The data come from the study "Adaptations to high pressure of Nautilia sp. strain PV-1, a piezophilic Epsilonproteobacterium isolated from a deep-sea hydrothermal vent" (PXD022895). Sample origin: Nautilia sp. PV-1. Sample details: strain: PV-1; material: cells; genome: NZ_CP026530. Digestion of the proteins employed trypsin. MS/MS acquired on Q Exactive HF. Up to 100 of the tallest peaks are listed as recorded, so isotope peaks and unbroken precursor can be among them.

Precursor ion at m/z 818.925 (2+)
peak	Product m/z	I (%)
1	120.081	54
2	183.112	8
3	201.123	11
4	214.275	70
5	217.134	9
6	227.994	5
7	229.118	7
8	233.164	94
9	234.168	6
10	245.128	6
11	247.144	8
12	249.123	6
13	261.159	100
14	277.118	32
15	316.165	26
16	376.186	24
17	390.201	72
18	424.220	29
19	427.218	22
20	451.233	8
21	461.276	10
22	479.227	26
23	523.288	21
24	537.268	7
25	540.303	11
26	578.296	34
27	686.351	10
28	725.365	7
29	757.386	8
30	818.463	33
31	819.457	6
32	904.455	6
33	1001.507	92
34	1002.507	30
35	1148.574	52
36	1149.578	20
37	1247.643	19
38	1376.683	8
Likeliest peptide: LFEVFPFAYVYNK
Probability: 99%
Modifications: none | Chemical formula: C84H113N15O19 | Bond coverage: 10 of 12 | Neutral mass: 1635.835 Da | Stretches of unproven order: L1-F2, N12-K13
Peaks accounted for: y3 = 424.22 | y4 = 523.29 | y5 = 686.35 | y6 = 757.39 | y7 = 904.46 | y8 = 1001.51 | y9 = 1148.57 | y10 = 1247.64 | b2 = 261.16 | b3 = 390.20 | b11 = 1376.68 | a2 = 233.16 | internal EV-CO = 201.12 | internal FP-CO = 217.13 | internal EV = 229.12 | internal FP = 245.13 | internal VF = 247.14 | internal FE-CO = 249.12 | internal FE = 277.12 | internal PFA = 316.17 | internal FEV = 376.19 | internal PFAY = 479.23 | internal PFAYV = 578.30 | imm F = 120.08 | a2 13C = 234.17 | y8 13C = 1002.51 | y9 13C = 1149.58